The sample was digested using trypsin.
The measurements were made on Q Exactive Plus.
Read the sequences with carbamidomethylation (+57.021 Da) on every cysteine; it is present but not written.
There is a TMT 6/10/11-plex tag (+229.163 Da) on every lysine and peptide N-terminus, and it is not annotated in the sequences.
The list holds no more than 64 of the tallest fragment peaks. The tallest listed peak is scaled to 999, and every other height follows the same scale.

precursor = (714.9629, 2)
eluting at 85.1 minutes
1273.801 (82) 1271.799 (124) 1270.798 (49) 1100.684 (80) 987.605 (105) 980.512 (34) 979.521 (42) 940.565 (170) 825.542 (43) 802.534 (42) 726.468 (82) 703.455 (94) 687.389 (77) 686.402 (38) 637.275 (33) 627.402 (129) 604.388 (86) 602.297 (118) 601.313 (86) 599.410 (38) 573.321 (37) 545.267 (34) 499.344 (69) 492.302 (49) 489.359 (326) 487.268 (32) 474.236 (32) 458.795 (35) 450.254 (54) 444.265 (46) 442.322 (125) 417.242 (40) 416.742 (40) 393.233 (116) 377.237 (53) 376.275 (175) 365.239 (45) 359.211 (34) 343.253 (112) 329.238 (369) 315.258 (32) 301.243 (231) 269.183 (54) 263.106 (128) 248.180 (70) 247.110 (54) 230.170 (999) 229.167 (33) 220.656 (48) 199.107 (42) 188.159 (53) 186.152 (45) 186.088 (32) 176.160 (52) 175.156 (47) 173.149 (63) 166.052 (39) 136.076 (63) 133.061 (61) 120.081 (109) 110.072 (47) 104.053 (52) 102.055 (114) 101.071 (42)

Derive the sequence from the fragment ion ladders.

The precursor at m/z 714.9629, charge 2+, has a neutral mass of 1427.911 Da.

The y-ion series, read from the C-terminus, with a start of 19.018 (water plus a proton):
y1 376.275: +357.257 = K(+229.16)
y2 489.359: +113.084 = L/I
y3 604.388: +115.029 = D
y4 703.455: +99.067 = V
y 987.605: +284.150 = a mass that would fit Q + R
y 1100.684: +113.079 = L/I
MH+ exceeds the last y ion by 328.23, corresponding to V with the terminal +229.16

Beginning at a proton (1.007), read the b ions from the N-terminus:
b1 329.238: +328.231 = V with the terminal +229.16
b2 442.322: +113.084 = L/I
b3 499.344: +57.022 = G
b4 627.402: +128.058 = Q
b5 726.468: +99.066 = V
b6 825.542: +99.074 = V
b7 940.565: +115.023 = D
MH+ minus water minus the last b ion: 470.34 = a mass that would fit K(+229.16) + L/I

The peptide that matches is VIGQVVDLK, with a calculated mass of 1427.912 Da. Telling L from I takes more than these masses.

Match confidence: 0.99
Explained peaks: 101.071 (imm. Q) | 230.170 (cleaved tag) | 301.243 (a1) | 329.238 (b1) | 376.275 (y1) | 442.322 (b2) | 489.359 (y2) | 499.344 (b3) | 599.410 (a4) | 604.388 (y3) | 627.402 (b4) | 703.455 (y4) | 726.468 (b5) | 825.542 (b6) | 940.565 (b7) | 987.605 (y7) | 1100.684 (y8)